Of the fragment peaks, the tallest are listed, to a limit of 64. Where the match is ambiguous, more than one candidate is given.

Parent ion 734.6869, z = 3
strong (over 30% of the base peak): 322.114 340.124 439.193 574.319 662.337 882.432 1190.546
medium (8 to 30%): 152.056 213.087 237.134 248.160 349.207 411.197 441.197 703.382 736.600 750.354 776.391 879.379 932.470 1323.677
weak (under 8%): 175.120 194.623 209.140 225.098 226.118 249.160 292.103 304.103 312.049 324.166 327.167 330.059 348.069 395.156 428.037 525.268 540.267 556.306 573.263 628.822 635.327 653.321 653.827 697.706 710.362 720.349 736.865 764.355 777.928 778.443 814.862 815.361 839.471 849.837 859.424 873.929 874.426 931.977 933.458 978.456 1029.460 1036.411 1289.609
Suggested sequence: DSHVPDIDPAYRFDPQTTK (strong)
Modified residues: none
Chemical formula: C97H144N26O33
Explained intensity: 72%
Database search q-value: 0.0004
From protein: Cobaltochelatase subunit CobS (CCNA_03115, A0A0H3CCB1)
Protein positions: 44-62
Precursor neutral mass: 2201.039 Da
Order not fixed by the main ion series: D1-H3, P5-D6, P9-D14, P15-Q16, T18-K19
Peak identities: b3 at 340.124, y5 at 574.319, y15^2 at 882.432, y11^2 at 662.337, b4 at 439.193, b3-H2O at 322.114, int. PAYRFD at 750.354, int. PDID at 441.197, a4 at 411.197, int. HV at 237.134, y11 at 1323.677, y13^2 at 776.391, b8 at 879.379, y3 at 349.207, int. PD at 213.087, y2 at 248.160, int. HV-CO at 209.140, y5-H2O at 556.306, int. PQ at 226.118, y11-NH3^2 at 653.827, int. PAYRF at 635.327, b14^2+i at 815.361, b7 at 764.355, int. SH at 225.098, int. SHV at 324.166, b14^2 at 814.862, int. PQT at 327.167, b10-H2O at 1029.460

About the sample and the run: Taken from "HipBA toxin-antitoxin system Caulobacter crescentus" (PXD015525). organism=Caulobacter vibrioides NA1000. Experimental condition: strain: NA1000; material: cells; genotype: wild type; time: exponential phase; medium: PYE; extract: SCX fraction, IMAC phosphopeptide enrichment. Protease for the digest: trypsin. How were the spectra acquired? On Q Exactive, using HCD.